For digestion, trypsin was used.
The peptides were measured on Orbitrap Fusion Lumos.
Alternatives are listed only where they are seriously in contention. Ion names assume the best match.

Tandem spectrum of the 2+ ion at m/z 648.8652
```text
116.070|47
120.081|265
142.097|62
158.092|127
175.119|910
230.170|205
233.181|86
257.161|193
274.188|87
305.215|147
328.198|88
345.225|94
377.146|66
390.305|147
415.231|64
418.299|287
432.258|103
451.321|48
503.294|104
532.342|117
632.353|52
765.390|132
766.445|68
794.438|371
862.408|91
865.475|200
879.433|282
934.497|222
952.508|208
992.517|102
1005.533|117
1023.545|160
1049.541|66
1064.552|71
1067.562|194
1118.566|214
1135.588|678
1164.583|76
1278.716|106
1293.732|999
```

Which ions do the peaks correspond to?
y1	175.119
y2	274.188
y3	345.225
y4	432.258
y5	503.294
y7	765.390
y8	879.433
b1	418.299
b2	532.342
b4	794.438
b5	865.475
b6	952.508
b7	1023.545
y1-NH3	158.092
y2-NH3	257.161
y3-NH3	328.198
y4-NH3	415.231
y6-H2O	632.353
y8-NH3	862.408
b6-H2O	934.497
b7-H2O	1005.533
a1	390.305
a4	766.445
internal NDF	377.146
imm. F	120.081
intact tag	305.215

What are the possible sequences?
[TMTpro]-LNDFASAVR
Match confidence: high, 99%

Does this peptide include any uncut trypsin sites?
Zero.

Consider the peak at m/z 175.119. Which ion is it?
The peak at m/z 175.119 is assigned to y1, which represents the last residue (R), charge 1+.